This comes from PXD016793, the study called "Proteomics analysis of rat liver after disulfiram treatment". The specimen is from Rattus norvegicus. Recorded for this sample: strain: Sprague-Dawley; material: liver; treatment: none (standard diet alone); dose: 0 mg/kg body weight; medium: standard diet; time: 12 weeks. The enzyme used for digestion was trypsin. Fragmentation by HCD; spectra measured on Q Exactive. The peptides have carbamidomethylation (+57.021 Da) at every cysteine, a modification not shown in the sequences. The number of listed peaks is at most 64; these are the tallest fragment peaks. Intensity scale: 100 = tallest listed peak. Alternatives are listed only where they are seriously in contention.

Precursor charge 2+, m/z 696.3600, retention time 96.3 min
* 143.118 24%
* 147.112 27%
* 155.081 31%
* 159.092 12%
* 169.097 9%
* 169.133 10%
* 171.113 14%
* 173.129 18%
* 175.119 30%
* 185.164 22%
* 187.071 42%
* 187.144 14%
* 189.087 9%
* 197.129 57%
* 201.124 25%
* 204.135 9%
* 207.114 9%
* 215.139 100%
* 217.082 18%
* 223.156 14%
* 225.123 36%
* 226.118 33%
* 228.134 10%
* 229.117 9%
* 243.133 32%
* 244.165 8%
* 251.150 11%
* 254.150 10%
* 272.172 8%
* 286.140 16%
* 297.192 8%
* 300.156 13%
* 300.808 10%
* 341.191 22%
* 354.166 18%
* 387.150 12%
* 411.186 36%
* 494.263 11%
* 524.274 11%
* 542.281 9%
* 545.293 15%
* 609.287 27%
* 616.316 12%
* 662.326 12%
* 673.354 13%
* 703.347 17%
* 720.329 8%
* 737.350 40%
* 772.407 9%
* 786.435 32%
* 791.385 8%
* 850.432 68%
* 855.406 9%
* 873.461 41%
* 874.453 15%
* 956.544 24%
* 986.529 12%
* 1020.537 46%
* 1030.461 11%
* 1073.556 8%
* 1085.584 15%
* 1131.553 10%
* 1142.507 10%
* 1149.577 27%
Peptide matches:
* ELEGLLQDM[+15.9949]SIK (very high)
Formula: C59H102N14O22S
Precursor mass error: +2.9 ppm
Backbone bonds with an ion: 7 of 11
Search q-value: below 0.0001
Protein: MIA SH3 domain ER export factor 3 (Mia3, A0ABK0LMS4)
Position in protein: 935-946
Precursor neutral mass: 1390.705 Da
Annotated peaks:
y1	147.11
y4	494.26
y5	609.29
y6	737.35
y7	850.43
y9	1020.54
y10	1149.58
b2	243.13
b5	542.28
y5-CH4SO	545.29
y6-CH4SO	673.35
y7-CH4SO	786.44
y9-CH4SO	956.54
y10-CH4SO	1085.58
b2-H2O	225.12
b3-H2O	354.17
b4-H2O	411.19
b5-H2O	524.27
a2	215.14
internal LEG	300.16